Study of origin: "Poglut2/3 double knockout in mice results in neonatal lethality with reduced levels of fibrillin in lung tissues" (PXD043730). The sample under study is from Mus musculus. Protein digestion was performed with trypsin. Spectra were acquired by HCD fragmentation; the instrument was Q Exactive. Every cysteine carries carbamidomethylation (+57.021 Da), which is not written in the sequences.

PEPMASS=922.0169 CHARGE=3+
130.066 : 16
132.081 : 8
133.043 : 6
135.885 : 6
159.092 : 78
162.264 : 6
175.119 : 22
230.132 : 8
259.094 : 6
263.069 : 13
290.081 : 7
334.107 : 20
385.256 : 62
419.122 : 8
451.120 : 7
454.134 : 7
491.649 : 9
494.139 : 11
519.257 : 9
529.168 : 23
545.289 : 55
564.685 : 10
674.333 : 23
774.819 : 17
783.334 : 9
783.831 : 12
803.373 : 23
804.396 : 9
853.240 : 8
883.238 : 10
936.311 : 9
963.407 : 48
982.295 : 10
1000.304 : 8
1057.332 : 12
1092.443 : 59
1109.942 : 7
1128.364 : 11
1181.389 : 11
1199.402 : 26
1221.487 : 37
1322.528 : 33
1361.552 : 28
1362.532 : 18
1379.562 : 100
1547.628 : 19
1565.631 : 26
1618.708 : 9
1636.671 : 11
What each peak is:
m/z 133.043: C(cam) immonium
m/z 159.092: W immonium
m/z 175.119: y1
m/z 259.094: internal EE
m/z 263.069: b2
m/z 290.081: internal EC
m/z 334.107: b3
m/z 385.256: y3
m/z 419.122: internal EEC
m/z 494.139: b4
m/z 545.289: y4
m/z 674.333: y5
m/z 774.819: y12-NH3²⁺
m/z 783.334: y12²⁺
m/z 783.831: y12²⁺ M+1
m/z 803.373: y6
m/z 963.407: y7
m/z 982.295: b8-H2O
m/z 1000.304: b8
m/z 1057.332: b9
m/z 1092.443: y8
m/z 1128.364: b10
m/z 1181.389: b11-H2O
m/z 1199.402: b11
m/z 1221.487: y9
m/z 1322.528: y10
m/z 1361.552: y11-H2O
m/z 1362.532: y11-NH3
m/z 1379.562: y11
m/z 1547.628: y12-H2O
m/z 1565.631: y12
m/z 1636.671: y13
Ranked matches:
1. M(+15.99)DACCCSVGAAWGTEECEECPLR (confidence 99%)
Cleavages seen: 17 of 22; Protein match: Fibrillin-1 (Fbn1, Q61554); Neutral mass: 2763.029 Da